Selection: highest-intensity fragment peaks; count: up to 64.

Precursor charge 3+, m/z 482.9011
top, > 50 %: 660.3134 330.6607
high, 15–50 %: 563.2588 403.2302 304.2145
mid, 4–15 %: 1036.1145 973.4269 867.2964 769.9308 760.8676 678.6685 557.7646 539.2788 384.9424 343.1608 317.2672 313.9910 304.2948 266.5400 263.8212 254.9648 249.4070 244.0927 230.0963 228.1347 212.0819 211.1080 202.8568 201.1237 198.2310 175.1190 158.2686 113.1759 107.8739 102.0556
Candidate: VQDITETPC[Carbamidomethyl]VER
Posterior probability: 0.99
Elemental formula: C59H99N17O23S; Calculated mass: 1445.6820 Da; Error: -0.4 ppm; Explained intensity: 64%; Backbone bonds with an ion: 6 of 11; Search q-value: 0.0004; Protein match: Acetolactate synthase small subunit (ilvH, Q55141); Position in protein: 73-84; Taxon: Synechocystis sp.; Precursor neutral mass: 1445.681 Da
Peak annotations: immonium E 102.0556 | y1 175.1190 | b2-17 211.1080 | b2 228.1347 | internal QD 244.0927 | y5^2 330.6607 | b3 343.1608 | y3 403.2302 | b5-18 539.2788 | y4 563.2588 | y5 660.3134

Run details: Sample source (organism): Synechocystis sp. PCC 6803 substr. GT-I. The sample: strain: PCC 6803 substrain GT-I; material: cells; medium: BG-11; setting: turbidostat photobioreactor, artificial day-night light regime, 7% CO2. Proteolysis was carried out with trypsin. Instrument used: Q Exactive HF. Fragmentation used: HCD.